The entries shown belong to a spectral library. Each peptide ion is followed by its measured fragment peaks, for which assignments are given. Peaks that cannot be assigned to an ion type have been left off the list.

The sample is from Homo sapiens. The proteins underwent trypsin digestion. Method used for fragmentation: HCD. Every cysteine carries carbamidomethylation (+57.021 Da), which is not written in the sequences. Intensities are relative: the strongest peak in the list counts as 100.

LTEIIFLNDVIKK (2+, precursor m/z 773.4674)
120.081, 7 = Imm-F
129.103, 18 = y1-H2O+
130.087, 4 = y1-NH3+
147.113, 11 = y1+
187.145, 16 = a2+
197.129, 50 = b2-H2O+
199.181, 7 = int(II-CO)
215.140, 39 = b2+
227.176, 7 = int(II)
231.098, 17 = int(TE)
233.166, 5 = int(IF-CO)
242.187, 5 = int(IK)
243.134, 12 = int(EI)
261.160, 8 = int(IF)
275.208, 19 = y2+
326.172, 78 = b3-H2O+
329.148, 8 = int(NDV)
344.182, 74 = b3+
374.245, 5 = int(IIF)
388.293, 13 = y3+
429.272, 20 = a4+
439.256, 13 = b4-H2O+
442.231, 8 = int(LNDV)
457.267, 51 = b4+
487.364, 8 = y4+
488.796, 4 = y8++
490.233, 9 = int(FLND)
542.357, 4 = a5+
545.341, 7 = y9++
552.342, 6 = b5-H2O+
570.350, 6 = b5+
601.886, 7 = y10++
602.386, 11 = y5+
657.397, 6 = y11-H2O++
666.402, 13 = y11++
699.410, 8 = b6-H2O+
716.431, 25 = y6+
829.517, 38 = y7+
959.565, 4 = y8-NH3+
976.586, 100 = y8+
1089.672, 76 = y9+
1202.751, 20 = y10+
1331.796, 16 = y11+
ID confidence: very high

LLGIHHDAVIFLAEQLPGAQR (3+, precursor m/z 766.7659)
175.120, 4 = y1+
199.181, 4 = a2+
201.088, 3 = int(AE)
227.177, 2 = b2+
233.166, 8 = int(IF-CO)
261.160, 3 = int(IF)
264.649, 5 = y5++
303.180, 2 = y2+
329.147, 9 = int(AEQ)
354.176, 3 = int(PGAQ)
429.235, 9 = b8++
431.238, 4 = y4+
476.749, 2 = y9-NH3++
478.770, 19 = b9++
511.265, 4 = y5-NH3+
528.291, 100 = y5+
535.311, 29 = b10++
608.846, 27 = b11++
641.374, 19 = y6+
665.394, 10 = b12++
700.907, 4 = b13++
752.412, 8 = y7-NH3+
769.434, 18 = y7+
857.460, 5 = b8+
898.485, 20 = y8+
952.493, 3 = y9-NH3+
956.533, 32 = b9+
969.518, 26 = y9+
1069.613, 25 = b10+
1082.591, 8 = y10+
1229.664, 3 = y11+
ID confidence: very high